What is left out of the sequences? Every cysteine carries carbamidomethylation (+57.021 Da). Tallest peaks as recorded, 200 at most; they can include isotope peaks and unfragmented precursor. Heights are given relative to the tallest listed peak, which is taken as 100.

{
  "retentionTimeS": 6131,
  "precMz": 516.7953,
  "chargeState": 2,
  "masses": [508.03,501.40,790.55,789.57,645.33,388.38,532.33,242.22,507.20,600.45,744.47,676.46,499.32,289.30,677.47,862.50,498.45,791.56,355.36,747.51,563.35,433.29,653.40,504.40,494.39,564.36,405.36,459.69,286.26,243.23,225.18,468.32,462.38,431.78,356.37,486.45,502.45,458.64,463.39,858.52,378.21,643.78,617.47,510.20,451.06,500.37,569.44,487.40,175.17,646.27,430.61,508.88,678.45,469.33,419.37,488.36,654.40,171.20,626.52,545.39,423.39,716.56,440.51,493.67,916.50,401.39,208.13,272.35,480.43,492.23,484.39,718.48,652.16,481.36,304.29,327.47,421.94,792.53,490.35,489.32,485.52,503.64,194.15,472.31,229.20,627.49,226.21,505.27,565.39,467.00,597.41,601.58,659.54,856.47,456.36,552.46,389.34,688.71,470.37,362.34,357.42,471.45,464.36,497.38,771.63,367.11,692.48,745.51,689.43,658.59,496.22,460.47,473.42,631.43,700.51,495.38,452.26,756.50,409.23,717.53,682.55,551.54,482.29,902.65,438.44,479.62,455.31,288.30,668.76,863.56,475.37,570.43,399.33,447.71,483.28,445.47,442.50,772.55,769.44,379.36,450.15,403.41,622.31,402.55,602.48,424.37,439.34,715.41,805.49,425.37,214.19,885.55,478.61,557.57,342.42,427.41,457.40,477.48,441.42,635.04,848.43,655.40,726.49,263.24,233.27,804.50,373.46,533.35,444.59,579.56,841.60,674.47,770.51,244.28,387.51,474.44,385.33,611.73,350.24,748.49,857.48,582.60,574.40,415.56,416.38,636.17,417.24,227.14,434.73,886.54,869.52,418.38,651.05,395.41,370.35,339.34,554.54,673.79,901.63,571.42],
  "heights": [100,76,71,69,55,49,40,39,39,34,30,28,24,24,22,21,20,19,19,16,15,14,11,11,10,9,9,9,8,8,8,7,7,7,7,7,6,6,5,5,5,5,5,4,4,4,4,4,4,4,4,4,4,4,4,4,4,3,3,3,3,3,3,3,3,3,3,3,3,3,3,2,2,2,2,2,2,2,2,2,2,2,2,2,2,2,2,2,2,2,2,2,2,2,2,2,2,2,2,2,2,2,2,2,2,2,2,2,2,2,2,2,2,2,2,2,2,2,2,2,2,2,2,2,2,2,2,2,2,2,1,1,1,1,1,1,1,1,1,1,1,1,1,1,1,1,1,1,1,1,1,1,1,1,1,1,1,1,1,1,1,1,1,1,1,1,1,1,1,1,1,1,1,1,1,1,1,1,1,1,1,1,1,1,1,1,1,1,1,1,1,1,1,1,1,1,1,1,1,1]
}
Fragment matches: 171.20: b2+, 175.17: y1+, 286.26: b3+, 289.30: y2+, 388.38: y3+, 389.34: y3+ M+1, 433.29: b4+, 484.39: y4-NH3+, 501.40: y4+, 502.45: y4+ M+1, 508.03: precursor-H2O++, 532.33: b5+, 533.35: b5+ M+1, 600.45: y5+, 601.58: y5+ M+1, 645.33: b6+, 646.27: b6+ M+1, 744.47: b7+, 745.51: b7+ M+1, 747.51: y6+, 748.49: y6+ M+1, 858.52: b8+, 862.50: y7+, 863.56: y7+ M+1
Match: GLDFVLVNR
Probability: 0.99
Could also be: none found
Formula: C47H77N13O13
Theoretical neutral mass: 1031.5764 Da
Mass error: -0.3 ppm
Share of listed intensity explained: 39%
Bond coverage: 7 of 8
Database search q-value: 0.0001
Taxon: Magallana gigas

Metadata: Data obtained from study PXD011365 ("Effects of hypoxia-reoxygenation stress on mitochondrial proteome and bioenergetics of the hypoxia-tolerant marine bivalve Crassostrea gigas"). The sample analysed here came from Magallana gigas. The sample: material: gill mitochondria; extract: phosphoprotein-enriched mitochondrial proteins. Enzymatic digestion was performed using trypsin. Fragment ions were generated by CID. MS2 resolution: low (0.5 m/z tolerance).